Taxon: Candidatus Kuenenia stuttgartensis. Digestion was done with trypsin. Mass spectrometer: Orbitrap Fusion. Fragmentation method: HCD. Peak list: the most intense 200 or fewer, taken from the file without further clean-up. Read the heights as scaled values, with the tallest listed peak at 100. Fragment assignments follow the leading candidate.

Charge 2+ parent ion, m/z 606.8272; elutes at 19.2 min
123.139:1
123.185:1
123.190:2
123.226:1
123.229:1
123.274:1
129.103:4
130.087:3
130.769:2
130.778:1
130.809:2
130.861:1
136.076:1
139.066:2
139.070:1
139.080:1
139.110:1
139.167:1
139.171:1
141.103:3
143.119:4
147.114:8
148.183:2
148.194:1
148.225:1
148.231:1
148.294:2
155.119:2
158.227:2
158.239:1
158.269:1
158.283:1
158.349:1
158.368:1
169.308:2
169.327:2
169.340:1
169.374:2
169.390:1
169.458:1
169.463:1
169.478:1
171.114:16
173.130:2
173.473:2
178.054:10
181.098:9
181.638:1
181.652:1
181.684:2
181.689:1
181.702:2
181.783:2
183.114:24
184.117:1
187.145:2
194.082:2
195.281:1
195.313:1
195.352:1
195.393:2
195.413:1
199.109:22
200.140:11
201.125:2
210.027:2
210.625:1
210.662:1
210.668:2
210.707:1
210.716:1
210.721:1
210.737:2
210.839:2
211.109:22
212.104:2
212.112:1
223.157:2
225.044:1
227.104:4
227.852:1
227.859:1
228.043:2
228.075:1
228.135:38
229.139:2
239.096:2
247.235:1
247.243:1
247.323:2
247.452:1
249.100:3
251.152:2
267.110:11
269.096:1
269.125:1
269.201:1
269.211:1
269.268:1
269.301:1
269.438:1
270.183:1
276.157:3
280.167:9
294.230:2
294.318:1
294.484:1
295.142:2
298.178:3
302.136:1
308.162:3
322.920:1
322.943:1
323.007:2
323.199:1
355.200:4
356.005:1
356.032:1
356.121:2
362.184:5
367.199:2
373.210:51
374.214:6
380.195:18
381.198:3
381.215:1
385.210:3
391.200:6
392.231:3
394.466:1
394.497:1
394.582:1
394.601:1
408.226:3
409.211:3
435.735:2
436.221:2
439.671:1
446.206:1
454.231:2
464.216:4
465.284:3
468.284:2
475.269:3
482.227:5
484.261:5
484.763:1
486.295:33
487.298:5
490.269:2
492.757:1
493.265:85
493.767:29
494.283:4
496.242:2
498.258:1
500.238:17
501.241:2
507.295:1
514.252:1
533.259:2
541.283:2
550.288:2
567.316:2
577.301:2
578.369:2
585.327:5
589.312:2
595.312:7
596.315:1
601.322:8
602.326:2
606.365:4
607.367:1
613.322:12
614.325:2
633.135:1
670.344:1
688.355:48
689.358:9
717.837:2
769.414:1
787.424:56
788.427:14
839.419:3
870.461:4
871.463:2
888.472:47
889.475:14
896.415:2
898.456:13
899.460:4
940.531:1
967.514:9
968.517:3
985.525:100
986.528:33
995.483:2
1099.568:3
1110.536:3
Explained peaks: 147.114 = y1 +K; 276.157 = y2 +E; 373.210 = y3 +P; 486.295 = y4 +L; 601.322 = y5 +D; 688.355 = y6 +S; 787.424 = y7 +V; 888.472 = y8 +T; 985.525 = y9 +P; 493.265 = y9^2; 1099.568 = y10 +N; 550.288 = y10^2; 228.135 = b2 +LN; 129.103 = y1-H2O; 130.087 = y1-NH3; 355.200 = y3-H2O; 468.284 = y4-H2O; 670.344 = y6-H2O; 769.414 = y7-H2O; 385.210 = y7-H2O^2; 870.461 = y8-H2O; 435.735 = y8-H2O^2; 967.514 = y9-H2O; 484.261 = y9-H2O^2; 541.283 = y10-H2O^2; 211.109 = b2-NH3; 308.162 = b3-NH3; 408.226 = b4-H2O; 409.211 = b4-NH3; 507.295 = b5-H2O; 595.312 = b6-NH3; 200.140 = a2; 171.114 = int PT-CO; 173.130 = int TV-CO; 181.098 = int PT-H2O; 183.114 = int TV-H2O; 199.109 = int PT; 201.125 = int TV; 212.104 = int NP; 227.104 = int PE; 280.167 = int PTV-H2O; 298.178 = int PTV; 302.136 = int VSD; 500.238 = int PTVSD; 613.322 = int PTVSDL; 184.117 = int TV-H2O iso1; 212.112 = b2-NH3 iso1; 229.139 = b2 iso1; 374.214 = y3 iso1; 484.763 = y9-H2O^2 iso1; 487.298 = y4 iso1; 493.767 = y9^2 iso1; 501.241 = int PTVSD iso1; 596.315 = b6-NH3 iso1; 602.326 = y5 iso1; 614.325 = int PTVSDL iso1; 689.358 = y6 iso1; 788.427 = y7 iso1; 871.463 = y8-H2O iso1; 889.475 = y8 iso1; 968.517 = y9-H2O iso1; 986.528 = y9 iso1
Candidates: {"LNPTVSDLPEK": "firm, 99%"}
Formula: C53H89N13O19
Monoisotopic mass: 1211.6398 Da
Intensity explained: 74%
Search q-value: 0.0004
Species: Kuenenia stuttgartiensis
Precursor neutral mass: 1211.640 Da